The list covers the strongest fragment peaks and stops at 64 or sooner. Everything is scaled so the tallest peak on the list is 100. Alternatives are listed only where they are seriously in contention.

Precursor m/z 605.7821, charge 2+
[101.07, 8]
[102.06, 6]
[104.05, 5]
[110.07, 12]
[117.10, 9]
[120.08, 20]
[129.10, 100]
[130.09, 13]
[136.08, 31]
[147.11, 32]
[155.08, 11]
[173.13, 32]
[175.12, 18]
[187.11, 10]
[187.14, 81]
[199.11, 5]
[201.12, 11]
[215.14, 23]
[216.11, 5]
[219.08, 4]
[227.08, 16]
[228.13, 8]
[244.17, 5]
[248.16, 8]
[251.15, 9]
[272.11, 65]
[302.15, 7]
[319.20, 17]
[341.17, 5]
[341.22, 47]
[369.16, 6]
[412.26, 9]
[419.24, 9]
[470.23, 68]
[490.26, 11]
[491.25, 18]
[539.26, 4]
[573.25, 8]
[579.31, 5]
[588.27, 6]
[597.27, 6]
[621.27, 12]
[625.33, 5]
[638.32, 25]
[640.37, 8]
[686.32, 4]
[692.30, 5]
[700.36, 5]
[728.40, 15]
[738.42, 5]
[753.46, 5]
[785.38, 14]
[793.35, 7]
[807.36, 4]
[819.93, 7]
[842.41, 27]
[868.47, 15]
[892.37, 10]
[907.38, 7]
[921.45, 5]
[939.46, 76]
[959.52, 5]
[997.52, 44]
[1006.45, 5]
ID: C[+39.9949]KPGFFGDATK
ID confidence: moderate, 75%
Other candidates: none in contention
Observed mass: 1209.550 Da
Marked peaks:
  147.11 y1
  248.16 y2
  319.20 y3
  491.25 y5
  638.32 y6
  785.38 y7
  842.41 y8
  939.46 y9
  470.23 y9^2+
  272.11 b2
  369.16 b3
  573.25 b5
  892.37 b8
  129.10 y1-H2O
  130.09 y1-NH3
  921.45 y9-H2O
  341.17 a3
  597.27 prec-NH3^2+
  302.15 int. PGF
  621.27 int. PGFFGD
  120.08 F immonium

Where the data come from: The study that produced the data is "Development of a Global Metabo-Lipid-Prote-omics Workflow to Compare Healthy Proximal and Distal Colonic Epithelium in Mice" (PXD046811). Sample origin: Mus musculus. Sample conditions: genotype: wild type; health: healthy. Digestion: trypsin. Instrument: Q Exactive HF-X, HCD.